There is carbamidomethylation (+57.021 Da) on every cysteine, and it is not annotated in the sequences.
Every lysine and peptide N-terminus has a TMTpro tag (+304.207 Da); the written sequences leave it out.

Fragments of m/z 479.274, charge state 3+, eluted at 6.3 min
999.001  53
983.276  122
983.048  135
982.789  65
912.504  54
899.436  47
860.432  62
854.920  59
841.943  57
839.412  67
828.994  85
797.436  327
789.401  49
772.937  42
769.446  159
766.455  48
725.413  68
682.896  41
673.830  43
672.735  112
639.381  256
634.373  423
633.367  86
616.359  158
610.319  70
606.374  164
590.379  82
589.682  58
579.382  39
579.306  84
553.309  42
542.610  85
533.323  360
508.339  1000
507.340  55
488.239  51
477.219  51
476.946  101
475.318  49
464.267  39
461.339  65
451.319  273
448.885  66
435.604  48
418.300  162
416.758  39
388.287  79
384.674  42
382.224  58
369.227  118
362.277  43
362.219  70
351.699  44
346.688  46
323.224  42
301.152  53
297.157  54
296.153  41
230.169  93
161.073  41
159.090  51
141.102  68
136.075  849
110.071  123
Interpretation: LDTYMGK
Confidence: high, 98%
Modifications: only the fixed ones
Chemical formula: C52[13C]14H108N10[15N]4O18S
Theoretical neutral mass: 1434.8038 Da
Share of listed intensity explained: 53%
Bond coverage: 6 of 6
Protein match: Superkiller complex protein 3 (SKIC3, Q6PGP7)
Location: 488-494
Species: Homo sapiens
Precursor neutral mass: 1434.800 Da
Stretches of unproven order: none
Peaks accounted for:
- imm(Y), 136.075
- b1, 418.300
- y1, 451.319
- y2, 508.339
- b2, 533.323
- a3, 606.374
- b3-18, 616.359
- b3, 634.373
- y3, 639.381
- b4, 797.436

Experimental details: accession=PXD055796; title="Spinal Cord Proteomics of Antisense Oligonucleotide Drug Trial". This one is from Homo sapiens. Sample details: run type: fraction series; material: spinal cord tissue; extract: high-pH reversed-phase peptide fraction; fraction: 06. Protein digestion was performed with trypsin. Mass spectrometer Orbitrap Astral, fragmentation HCD.